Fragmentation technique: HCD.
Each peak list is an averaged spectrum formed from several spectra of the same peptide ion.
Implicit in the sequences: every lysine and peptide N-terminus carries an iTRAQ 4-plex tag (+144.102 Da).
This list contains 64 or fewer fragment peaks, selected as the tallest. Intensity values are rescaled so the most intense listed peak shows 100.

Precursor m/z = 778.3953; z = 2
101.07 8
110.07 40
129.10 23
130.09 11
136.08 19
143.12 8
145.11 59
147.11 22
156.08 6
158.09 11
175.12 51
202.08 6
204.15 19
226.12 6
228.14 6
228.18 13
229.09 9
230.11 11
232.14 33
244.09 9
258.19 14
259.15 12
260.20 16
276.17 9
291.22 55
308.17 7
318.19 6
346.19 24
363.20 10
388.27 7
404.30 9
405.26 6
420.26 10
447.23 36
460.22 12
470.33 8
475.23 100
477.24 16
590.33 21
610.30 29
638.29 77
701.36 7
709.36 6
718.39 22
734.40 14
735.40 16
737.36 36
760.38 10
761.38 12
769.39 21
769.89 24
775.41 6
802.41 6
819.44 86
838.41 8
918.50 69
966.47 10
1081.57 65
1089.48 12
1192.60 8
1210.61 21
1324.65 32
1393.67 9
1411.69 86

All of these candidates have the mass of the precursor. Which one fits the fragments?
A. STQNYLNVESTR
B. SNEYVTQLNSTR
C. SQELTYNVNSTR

B, that is, SNEYVTQLNSTR.

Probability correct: 99%
Fragment matches:
m/z 475.23: b3
m/z 819.44: y7
m/z 638.29: b4
m/z 918.50: y8
m/z 1081.57: y9
m/z 145.11: cleaved tag
m/z 175.12: y1
m/z 737.36: b5
m/z 447.23: a3
m/z 232.14: b1
m/z 1324.65: y11
m/z 610.30: a4
m/z 346.19: b2
m/z 769.89: precursor-NH3++
m/z 718.39: y6
m/z 1210.61: y10
m/z 769.39: precursor-H2O++
m/z 590.33: y5
m/z 136.08: Y immonium
m/z 204.15: a1
m/z 477.24: y4
m/z 460.22: y4-NH3
m/z 158.09: y1-NH3
m/z 230.11: int(TQ)
m/z 363.20: y3
m/z 966.47: b7
m/z 244.09: int(NE)
m/z 276.17: y2
m/z 101.07: Q immonium
m/z 1192.60: y10-H2O
m/z 838.41: b6
m/z 701.36: y6-NH3
m/z 228.14: int(LN)
m/z 709.36: a5
m/z 802.41: y7-NH3
m/z 318.19: a2
m/z 202.08: int(NS)